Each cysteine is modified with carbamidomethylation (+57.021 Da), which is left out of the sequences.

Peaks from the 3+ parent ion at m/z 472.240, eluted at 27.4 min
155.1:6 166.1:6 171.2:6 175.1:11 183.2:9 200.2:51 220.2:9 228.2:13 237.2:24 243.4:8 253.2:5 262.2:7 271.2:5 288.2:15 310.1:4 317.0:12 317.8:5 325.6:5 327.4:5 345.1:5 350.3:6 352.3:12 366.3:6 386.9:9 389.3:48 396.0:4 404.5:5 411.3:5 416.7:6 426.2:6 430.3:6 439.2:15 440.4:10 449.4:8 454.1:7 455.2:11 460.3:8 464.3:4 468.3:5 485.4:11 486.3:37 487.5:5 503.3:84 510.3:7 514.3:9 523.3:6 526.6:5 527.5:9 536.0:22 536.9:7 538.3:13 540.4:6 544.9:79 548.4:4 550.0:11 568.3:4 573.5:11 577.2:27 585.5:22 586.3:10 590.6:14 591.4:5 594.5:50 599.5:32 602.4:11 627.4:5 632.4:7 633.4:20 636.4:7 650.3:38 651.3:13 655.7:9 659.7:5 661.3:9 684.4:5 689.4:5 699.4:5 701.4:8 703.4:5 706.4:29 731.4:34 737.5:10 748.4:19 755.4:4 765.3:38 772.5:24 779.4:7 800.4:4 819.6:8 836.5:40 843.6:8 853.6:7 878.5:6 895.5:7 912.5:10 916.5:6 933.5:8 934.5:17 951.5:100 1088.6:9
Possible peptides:
1) NIVHN(+0.98)GEFNTIR - 99%
Modified residues: deamidation on N5
Molecular formula: C61H95N19O20
Intensity explained: 52%
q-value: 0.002
Measured neutral mass: 1413.698 Da
Residues the ladder does not order: N1-I2
Ion assignments: 175.1 = y_1 | 288.2 = y_2 | 389.3 = y_3 | 503.3 = y_4 | 650.3 = y_5 | 779.4 = y_6 | 836.5 = y_7 | 951.5 = y_8 | 1088.6 = y_9 | 544.9 = y_9²⁺ | 594.5 = y_10²⁺ | 228.2 = b_2 | 464.3 = b_4 | 636.4 = b_6 | 765.3 = b_7 | 912.5 = b_8 | 271.2 = y_2-NH3 | 485.4 = y_4-H2O | 486.3 = y_4-NH3 | 632.4 = y_5-H2O | 633.4 = y_5-NH3 | 933.5 = y_8-H2O | 934.5 = y_8-NH3 | 748.4 = b_7-NH3 | 200.2 = a_2 | 487.5 = y_4-NH3+i | 651.3 = y_5+i

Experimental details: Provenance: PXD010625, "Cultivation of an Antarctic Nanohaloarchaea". Sample conditions: run type: fraction series; organism: Candidatus Nanohaloarchaeum antarcticus with Halorubrum lacusprofundi (enrichment co-culture); material: cells (whole cell protein extract); extract: SDS-PAGE gel slice, in-gel trypsin digest; fraction: gel slice 175-315 kDa. Proteolysis was carried out with trypsin. Mass spectrometer: Orbitrap Fusion Lumos. MS2 resolution: low (0.5 m/z tolerance).